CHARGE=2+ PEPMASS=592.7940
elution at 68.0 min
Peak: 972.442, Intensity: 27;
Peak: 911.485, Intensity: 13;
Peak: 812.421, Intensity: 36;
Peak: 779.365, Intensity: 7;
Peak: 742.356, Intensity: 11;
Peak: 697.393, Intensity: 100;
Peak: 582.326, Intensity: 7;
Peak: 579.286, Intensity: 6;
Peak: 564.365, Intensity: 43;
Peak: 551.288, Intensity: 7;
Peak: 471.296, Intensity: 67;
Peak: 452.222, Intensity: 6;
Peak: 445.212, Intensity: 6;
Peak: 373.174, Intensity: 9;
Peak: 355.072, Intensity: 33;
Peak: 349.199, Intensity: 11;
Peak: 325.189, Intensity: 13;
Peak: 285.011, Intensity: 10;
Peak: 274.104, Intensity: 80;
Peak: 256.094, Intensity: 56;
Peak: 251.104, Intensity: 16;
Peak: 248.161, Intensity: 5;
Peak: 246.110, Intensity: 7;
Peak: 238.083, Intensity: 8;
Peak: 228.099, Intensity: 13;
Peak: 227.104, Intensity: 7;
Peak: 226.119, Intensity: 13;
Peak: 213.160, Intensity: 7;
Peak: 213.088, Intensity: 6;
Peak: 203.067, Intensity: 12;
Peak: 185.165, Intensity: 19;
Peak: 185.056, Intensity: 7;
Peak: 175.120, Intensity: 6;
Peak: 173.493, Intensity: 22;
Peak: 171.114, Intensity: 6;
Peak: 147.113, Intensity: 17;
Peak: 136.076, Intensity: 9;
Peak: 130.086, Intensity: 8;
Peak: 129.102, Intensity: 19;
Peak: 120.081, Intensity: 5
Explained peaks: 147.113 y1, 471.296 y4, 697.393 y6, 349.199 y6++, 812.421 y7, 911.485 y8, 203.067 b2, 274.104 b3, 373.174 b4, 129.102 y1-H2O, 130.086 y1-NH3, 582.326 y5-H2O, 185.056 b2-H2O, 256.094 b3-H2O, 246.110 a3, 171.114 internal AV, 213.088 internal DP, 226.119 internal PQ, 227.104 internal PE, 325.189 internal PQV, 551.288 internal PEPQV
Shortlist:
* (+27.99)-SSAVDPEPQVK: 0.80
* S(+27.99)SAVDPEPQVK: 0.05
* SS(+27.99)AVDPEPQVK: 0.05
Source protein: Heterochromatin protein 1-binding protein 3 (HP1BP3, Q5SSJ5); Position in protein: 248-258; Organism: Homo sapiens; Measured neutral mass: 1183.573 Da

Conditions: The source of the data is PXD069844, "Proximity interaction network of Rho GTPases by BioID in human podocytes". organism=Homo sapiens. The sample: material: immortalized podocytes, streptavidin pulldown; treatment: BioID bait Cdc42; genotype: wild type. Enzymatic digestion was performed using trypsin. Acquisition was done on Orbitrap Fusion.